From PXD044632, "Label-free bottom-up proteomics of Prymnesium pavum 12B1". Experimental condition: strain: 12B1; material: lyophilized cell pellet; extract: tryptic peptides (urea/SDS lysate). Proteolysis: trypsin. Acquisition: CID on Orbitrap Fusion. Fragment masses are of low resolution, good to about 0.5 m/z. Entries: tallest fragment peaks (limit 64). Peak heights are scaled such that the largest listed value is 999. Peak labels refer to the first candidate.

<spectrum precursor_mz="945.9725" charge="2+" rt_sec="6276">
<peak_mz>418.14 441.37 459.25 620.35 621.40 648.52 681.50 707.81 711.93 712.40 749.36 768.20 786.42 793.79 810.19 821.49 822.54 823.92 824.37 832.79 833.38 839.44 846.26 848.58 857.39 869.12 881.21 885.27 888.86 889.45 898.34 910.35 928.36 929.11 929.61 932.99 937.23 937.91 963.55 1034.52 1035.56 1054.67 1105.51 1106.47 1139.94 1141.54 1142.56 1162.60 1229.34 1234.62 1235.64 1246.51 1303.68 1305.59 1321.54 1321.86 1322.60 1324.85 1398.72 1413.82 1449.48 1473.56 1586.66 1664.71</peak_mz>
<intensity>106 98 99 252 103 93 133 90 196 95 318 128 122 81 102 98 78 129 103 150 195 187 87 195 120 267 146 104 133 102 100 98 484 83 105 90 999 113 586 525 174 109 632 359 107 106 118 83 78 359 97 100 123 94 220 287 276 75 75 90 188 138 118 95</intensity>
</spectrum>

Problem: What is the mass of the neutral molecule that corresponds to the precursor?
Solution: The m/z less the proton mass (1.00728), all multiplied by 2, is 1889.930 Da.

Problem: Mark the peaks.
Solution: 418.14 y4 | 620.35 y6 | 749.36 y7 | 848.58 y8 | 963.55 y9 | 1034.52 y10 | 1105.51 y11 | 1234.62 y12 | 1321.86 y13 | 1449.48 y14 | 1664.71 y17 | 832.79 y17^2+ | 889.45 y18^2+ | 786.42 b8 | 857.39 b9 | 928.36 b10 | 1142.56 b12 | 1473.56 b15 | 1586.66 b16 | 1303.68 y13-H2O | 839.44 b9-H2O | 910.35 b10-H2O | 1324.85 b14-H2O | 937.23 parent-H2O^2+ | 621.40 y6 isotope | 1035.56 y10 isotope | 1106.47 y11 isotope | 1235.64 y12 isotope

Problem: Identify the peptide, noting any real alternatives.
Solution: LLGGTQSEAADVEAMLASK
ID confidence: very strong, 99%
Close rivals: none close

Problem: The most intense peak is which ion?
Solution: What appears at m/z 937.23 is parent-H2O^2+, namely the whole peptide after loss of water.

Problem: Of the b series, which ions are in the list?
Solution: b8, b9, b10, b12, b15 and b16.